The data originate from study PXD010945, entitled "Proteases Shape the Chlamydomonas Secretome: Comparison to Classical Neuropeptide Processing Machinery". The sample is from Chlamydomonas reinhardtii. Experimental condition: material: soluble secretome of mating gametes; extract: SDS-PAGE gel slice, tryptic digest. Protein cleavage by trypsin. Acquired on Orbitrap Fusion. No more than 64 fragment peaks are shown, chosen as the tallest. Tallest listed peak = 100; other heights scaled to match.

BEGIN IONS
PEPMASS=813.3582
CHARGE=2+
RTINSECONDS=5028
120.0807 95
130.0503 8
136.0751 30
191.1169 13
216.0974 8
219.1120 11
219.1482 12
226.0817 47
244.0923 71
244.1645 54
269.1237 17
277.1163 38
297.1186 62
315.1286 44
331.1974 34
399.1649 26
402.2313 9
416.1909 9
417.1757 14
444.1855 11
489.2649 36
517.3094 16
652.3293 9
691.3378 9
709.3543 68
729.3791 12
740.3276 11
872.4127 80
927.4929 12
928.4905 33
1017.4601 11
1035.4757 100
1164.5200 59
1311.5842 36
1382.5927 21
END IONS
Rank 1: ENAFEYYGYSASPK
Confidence: secure
PTMs: none | Molecular formula: C75H100N16O25 | Monoisotopic mass: 1624.7046 Da | Precursor mass error: -1.7 ppm | Bond coverage: 11 of 13 | Organism: Chlamydomonas reinhardtii | Stretches of unproven order: E1-N2, P13-K14
Peak annotations: 120.0807 [immonium F] | 136.0751 [immonium Y] | 191.1169 [int AF-CO] | 216.0974 [a2] | 219.1120 [int AF] | 226.0817 [b2-H2O] | 244.0923 [b2] | 244.1645 [y2] | 277.1163 [int FE] | 297.1186 [b3-H2O] | 315.1286 [b3] | 331.1974 [y3] | 402.2313 [y4] | 444.1855 [b4-H2O] | 489.2649 [y5] | 652.3293 [y6] | 691.3378 [y7-H2O] | 709.3543 [y7] | 740.3276 [y13-NH3(2+)] | 872.4127 [y8] | 1017.4601 [y9-H2O] | 1035.4757 [y9] | 1164.5200 [y10] | 1311.5842 [y11]